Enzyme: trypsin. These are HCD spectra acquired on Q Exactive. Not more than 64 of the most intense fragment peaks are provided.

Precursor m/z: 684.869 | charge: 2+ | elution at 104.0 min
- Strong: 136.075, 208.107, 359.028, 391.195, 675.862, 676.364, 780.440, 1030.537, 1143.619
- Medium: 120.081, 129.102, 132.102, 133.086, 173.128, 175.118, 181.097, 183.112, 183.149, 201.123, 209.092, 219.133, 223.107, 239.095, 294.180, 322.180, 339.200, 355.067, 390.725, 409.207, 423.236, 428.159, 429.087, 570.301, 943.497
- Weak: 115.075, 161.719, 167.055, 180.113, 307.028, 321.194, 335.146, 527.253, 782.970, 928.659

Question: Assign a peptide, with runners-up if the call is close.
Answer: QPISYPIFTFR
ID confidence: 99%

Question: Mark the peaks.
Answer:
175.118 y_1
423.236 y_3
570.301 y_4
780.440 y_6
390.725 y_6++
943.497 y_7
1030.537 y_8
1143.619 y_9
339.200 b_3
208.107 b_2-H2O
209.092 b_2-NH3
321.194 b_3-H2O
322.180 b_3-NH3
409.207 b_4-NH3
675.862 precursor-H2O++
676.364 precursor-NH3++
173.128 internal-IS-CO
183.112 internal-IS-H2O
201.123 internal-IS
120.081 Imm-F
136.075 Imm-Y

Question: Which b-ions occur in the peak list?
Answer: b3.

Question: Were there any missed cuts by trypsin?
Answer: No missed sites.